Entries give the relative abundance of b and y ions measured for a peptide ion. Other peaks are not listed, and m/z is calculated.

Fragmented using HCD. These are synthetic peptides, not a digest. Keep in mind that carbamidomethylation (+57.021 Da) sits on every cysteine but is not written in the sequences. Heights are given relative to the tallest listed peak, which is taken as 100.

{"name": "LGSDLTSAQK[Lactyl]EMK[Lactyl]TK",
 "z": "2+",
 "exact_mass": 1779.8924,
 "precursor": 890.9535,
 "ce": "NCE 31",
 "peaks": [[373.172, 100, "b(4)"], [1194.604, 66, "y(9)"], [1295.651, 57, "y(10)"], [708.360, 39, "y(5)"], [1107.571, 37, "y(8)"], [448.277, 31, "y(3)"], [908.476, 29, "y(6)"], [258.145, 22, "b(3)"], [147.113, 20, "y(1)"], [1036.534, 20, "y(7)"], [579.317, 18, "y(4)"], [1408.735, 14, "y(11)"], [587.304, 12, "b(6)"], [171.113, 11, "b(2)"], [248.160, 11, "y(2)"], [873.431, 9, "b(9)"], [1610.794, 3, "y(13)"], [1333.630, 2, "b(12)"], [834.411, 2, "y(14)++"], [1523.762, 1, "y(12)"]]}

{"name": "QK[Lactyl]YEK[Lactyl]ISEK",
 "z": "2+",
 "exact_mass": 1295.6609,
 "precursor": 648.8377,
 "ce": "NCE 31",
 "peaks": [[147.113, 100, "y(1)"], [363.187, 33, "y(3)"], [968.494, 30, "y(7)"], [329.182, 25, "b(2)"], [676.388, 20, "y(5)"], [476.271, 20, "y(4)"], [805.430, 18, "y(6)"], [276.155, 8, "y(2)"], [492.245, 8, "b(3)"], [621.288, 7, "b(4)"], [411.206, 7, "b(5)++"], [484.750, 6, "y(7)++"], [403.219, 3, "y(6)++"], [584.808, 1, "y(8)++"], [821.404, 1, "b(5)"]]}

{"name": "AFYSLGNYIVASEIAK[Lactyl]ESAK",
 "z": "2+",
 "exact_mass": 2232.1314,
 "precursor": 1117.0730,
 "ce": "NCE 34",
 "peaks": [[1204.642, 100, "y(11)"], [1105.573, 85, "y(10)"], [1034.536, 73, "y(9)"], [147.113, 67, "y(1)"], [634.341, 62, "y(5)"], [1317.726, 51, "y(12)"], [219.113, 47, "b(2)"], [705.378, 47, "y(6)"], [818.462, 44, "y(7)"], [218.150, 37, "y(2)"], [916.420, 34, "b(8)"]]}

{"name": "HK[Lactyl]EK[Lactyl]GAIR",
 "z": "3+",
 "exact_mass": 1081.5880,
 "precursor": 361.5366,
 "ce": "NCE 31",
 "peaks": [[416.262, 100, "y(4)"], [338.182, 41, "b(2)"], [175.119, 29, "y(1)"], [288.203, 28, "y(2)"], [359.240, 28, "y(3)"], [467.225, 13, "b(3)"], [308.692, 7, "y(5)++"], [616.378, 7, "y(5)"], [334.174, 6, "b(4)++"], [724.362, 6, "b(5)"], [362.685, 3, "b(5)++"], [180.124, 3, "y(3)++"], [667.341, 2, "b(4)"], [234.116, 2, "b(3)++"], [795.400, 1, "b(6)"], [169.595, 1, "b(2)++"], [208.634, 1, "y(4)++"], [398.203, 1, "b(6)++"], [144.605, 1, "y(2)++"], [373.214, 1, "y(6)++"]]}

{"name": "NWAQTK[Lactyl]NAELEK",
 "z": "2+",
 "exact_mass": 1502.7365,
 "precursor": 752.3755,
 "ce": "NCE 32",
 "peaks": [[301.130, 100, "b(2)"], [1203.622, 94, "y(10)"], [372.167, 65, "b(3)"], [1004.526, 51, "y(8)"], [1132.584, 50, "y(9)"], [147.113, 31, "y(1)"], [703.362, 30, "y(6)"], [903.478, 27, "y(7)"], [589.319, 21, "y(5)"], [276.155, 21, "y(2)"], [518.282, 15, "y(4)"], [389.239, 14, "y(3)"], [500.225, 7, "b(4)"], [566.796, 6, "y(9)++"], [986.469, 4, "b(8)"], [601.273, 2, "b(5)"], [602.314, 2, "y(10)++"], [502.767, 2, "y(8)++"], [452.243, 1, "y(7)++"], [679.323, 1, "b(11)++"], [458.220, 1, "b(7)++"]]}

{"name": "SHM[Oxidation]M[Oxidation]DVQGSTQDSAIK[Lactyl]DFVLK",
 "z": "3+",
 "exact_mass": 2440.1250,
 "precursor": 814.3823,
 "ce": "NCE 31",
 "peaks": [[147.113, 100, "y(1)"], [821.477, 61, "y(6)"], [260.197, 58, "y(2)"], [934.561, 46, "y(7)"], [1207.657, 45, "y(10)"], [634.196, 31, "b(5)"], [733.264, 30, "b(6)"], [225.098, 30, "b(2)"], [621.361, 28, "y(5)"], [861.323, 28, "b(7)"], [1092.630, 25, "y(9)"], [506.334, 24, "y(4)"], [459.676, 21, "b(8)++"], [359.265, 17, "y(3)"], [372.134, 16, "b(3)"], [1005.376, 13, "b(9)"], [1005.598, 10, "y(8)"], [519.169, 10, "b(4)"], [1106.424, 9, "b(10)"], [918.344, 8, "b(8)"], [1335.715, 8, "y(11)"], [604.332, 8, "y(10)++"], [762.401, 7, "y(13)++"], [431.165, 7, "b(7)++"], [968.407, 2, "b(17)++"]]}

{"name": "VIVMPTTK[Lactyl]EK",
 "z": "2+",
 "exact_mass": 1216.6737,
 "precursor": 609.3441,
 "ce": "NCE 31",
 "peaks": [[775.420, 100, "y(6)"], [213.160, 98, "b(2)"], [1005.529, 53, "y(8)"], [312.228, 39, "b(3)"], [388.213, 36, "y(6)++"], [906.460, 35, "y(7)"], [147.113, 25, "y(1)"], [577.319, 15, "y(4)"], [476.271, 7, "y(3)"], [678.367, 4, "y(5)"], [443.269, 2, "b(4)"], [742.417, 1, "b(7)"], [453.734, 1, "y(7)++"], [503.268, 1, "y(8)++"], [1118.613, 1, "y(9)"]]}

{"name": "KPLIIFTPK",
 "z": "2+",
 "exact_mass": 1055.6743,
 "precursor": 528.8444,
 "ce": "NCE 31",
 "peaks": [[147.113, 100, "y(1)"], [244.166, 85, "y(2)"], [928.587, 72, "y(8)"], [831.534, 40, "y(7)"], [303.186, 35, "y(5)++"], [464.797, 34, "y(8)++"], [226.155, 33, "b(2)"], [718.450, 32, "y(6)"], [605.366, 27, "y(5)"], [345.213, 24, "y(3)"], [813.523, 20, "b(7)"], [339.239, 14, "b(3)"], [910.576, 14, "b(8)"], [492.282, 14, "y(4)"], [452.323, 10, "b(4)"], [565.407, 10, "b(5)"], [712.476, 8, "b(6)"], [455.792, 8, "b(8)++"], [283.207, 1, "b(5)++"]]}

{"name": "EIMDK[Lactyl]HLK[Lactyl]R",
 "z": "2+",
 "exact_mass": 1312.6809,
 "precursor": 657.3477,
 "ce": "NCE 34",
 "peaks": [[175.119, 100, "y(1)"], [625.378, 66, "y(4)"], [1071.562, 54, "y(7)"], [940.521, 50, "y(6)"], [825.494, 38, "y(5)"], [536.284, 37, "y(7)++"], [488.319, 34, "y(3)"], [375.235, 32, "y(2)"], [243.134, 22, "b(2)"], [413.251, 13, "y(5)++"], [470.764, 13, "y(6)++"], [592.826, 7, "y(8)++"], [313.193, 6, "y(4)++"]]}

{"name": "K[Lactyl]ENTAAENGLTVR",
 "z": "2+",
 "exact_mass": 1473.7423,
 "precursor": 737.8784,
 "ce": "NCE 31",
 "peaks": [[175.119, 100, "y(1)"], [859.463, 80, "y(8)"], [1145.591, 73, "y(11)"], [330.166, 69, "b(2)"], [930.500, 58, "y(9)"], [1031.548, 39, "y(10)"], [788.426, 36, "y(7)"], [659.383, 35, "y(6)"], [375.235, 30, "y(3)"], [444.209, 27, "b(3)"], [1274.634, 21, "y(12)"], [616.294, 20, "b(5)"], [545.341, 16, "y(5)"], [274.187, 12, "y(2)"], [430.235, 11, "y(8)++"], [545.257, 8, "b(4)"], [650.823, 2, "b(12)++"], [930.416, 2, "b(8)"], [488.319, 1, "y(4)"]]}